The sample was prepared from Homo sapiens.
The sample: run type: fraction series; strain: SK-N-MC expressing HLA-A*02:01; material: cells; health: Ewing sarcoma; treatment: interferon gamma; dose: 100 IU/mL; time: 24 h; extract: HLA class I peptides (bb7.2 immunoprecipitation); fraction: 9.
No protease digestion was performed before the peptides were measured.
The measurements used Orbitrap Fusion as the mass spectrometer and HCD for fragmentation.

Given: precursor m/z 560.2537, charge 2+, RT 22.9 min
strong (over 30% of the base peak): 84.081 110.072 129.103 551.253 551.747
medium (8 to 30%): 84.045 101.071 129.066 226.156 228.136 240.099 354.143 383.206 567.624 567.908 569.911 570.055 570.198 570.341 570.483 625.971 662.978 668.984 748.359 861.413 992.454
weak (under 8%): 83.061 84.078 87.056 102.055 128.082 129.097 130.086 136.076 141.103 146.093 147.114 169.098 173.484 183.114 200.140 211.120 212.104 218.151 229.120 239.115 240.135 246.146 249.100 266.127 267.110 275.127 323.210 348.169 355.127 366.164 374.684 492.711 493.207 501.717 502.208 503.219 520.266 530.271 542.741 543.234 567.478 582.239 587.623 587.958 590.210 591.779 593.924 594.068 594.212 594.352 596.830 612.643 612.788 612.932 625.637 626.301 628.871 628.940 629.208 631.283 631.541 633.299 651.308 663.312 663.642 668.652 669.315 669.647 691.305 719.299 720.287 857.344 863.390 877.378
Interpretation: QQDPMHHQV
Assignment confidence: confident, 99%
Molecular formula: C46H70N16O15S
Theoretical neutral mass: 1118.4927 Da
Matched intensity: 37%
Protein: SR-related and CTD-associated factor 4 (SCAF4, O95104)
Protein positions: 349-357
Order not shown by the fragments: none
Peak identities: 551.747 is p-NH3^2 | 551.253 is p-H2O^2 | 110.072 is H immonium | 84.045 is Q-NH3 immonium | 748.359 is y6 | 354.143 is b3-H2O | 240.099 is b2-NH3 | 228.136 is y2-H2O | 101.071 is a1 | 383.206 is y3 | 719.299 is b6-H2O | 493.207 is b8-NH3^2 | 374.684 is y6^2 | 863.390 is y7 | 857.344 is b7-NH3 | 520.266 is y4 | 355.127 is b3-NH3 | 239.115 is b2-H2O | 229.120 is y2-NH3 | 631.283 is PMHHQ internal | 492.711 is b8-H2O^2 | 720.287 is b6-NH3 | 366.164 is PMH internal | 582.239 is b5-H2O | 501.717 is b8^2 | 503.219 is PMHH internal | 246.146 is y2 | 651.308 is y5